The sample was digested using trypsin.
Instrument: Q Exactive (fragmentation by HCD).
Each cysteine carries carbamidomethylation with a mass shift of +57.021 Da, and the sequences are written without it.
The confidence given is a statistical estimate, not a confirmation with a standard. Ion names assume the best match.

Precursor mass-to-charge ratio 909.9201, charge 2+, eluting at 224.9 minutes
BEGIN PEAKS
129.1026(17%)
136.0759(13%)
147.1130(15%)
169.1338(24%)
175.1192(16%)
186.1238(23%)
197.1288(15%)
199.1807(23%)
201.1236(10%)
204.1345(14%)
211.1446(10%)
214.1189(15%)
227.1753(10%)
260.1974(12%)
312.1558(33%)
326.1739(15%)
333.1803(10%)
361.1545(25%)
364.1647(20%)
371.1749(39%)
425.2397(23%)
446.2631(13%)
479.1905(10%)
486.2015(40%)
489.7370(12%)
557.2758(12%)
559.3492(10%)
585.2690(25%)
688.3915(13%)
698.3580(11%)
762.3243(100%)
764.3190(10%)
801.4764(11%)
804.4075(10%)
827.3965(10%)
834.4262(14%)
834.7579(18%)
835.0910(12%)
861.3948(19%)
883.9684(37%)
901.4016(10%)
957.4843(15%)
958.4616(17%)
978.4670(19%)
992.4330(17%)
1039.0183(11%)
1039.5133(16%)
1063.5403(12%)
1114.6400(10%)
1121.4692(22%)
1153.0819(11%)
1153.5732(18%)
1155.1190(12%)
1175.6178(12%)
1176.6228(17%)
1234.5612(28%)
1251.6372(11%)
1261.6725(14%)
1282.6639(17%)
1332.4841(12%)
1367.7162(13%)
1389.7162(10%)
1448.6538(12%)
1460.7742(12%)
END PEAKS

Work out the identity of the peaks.
y1 147.1130
y3 364.1647
y4 479.1905
y6 762.3243
y7 861.3948
y8 992.4330
y9 1121.4692
y10 1234.5612
y12 1448.6538
b3 371.1749
b4 486.2015
b5 585.2690
b6 698.3580
b7 827.3965
y1-H2O 129.1026
a5 557.2758
p-NH3++ 901.4016
int(PLD) 326.1739
int(PLDV) 425.2397

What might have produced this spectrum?
CPLDVLEMVPWDGCK - high, 99%

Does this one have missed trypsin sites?
No.

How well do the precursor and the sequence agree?
Since the calculated m/z is 909.9148, the error works out to +5.8 ppm.

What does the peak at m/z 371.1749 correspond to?
The ion b3 gives the peak at m/z 371.1749; it corresponds to the first 3 residues (CPL), charge 1+.

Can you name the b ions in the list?
b3, b4, b5, b6 and b7.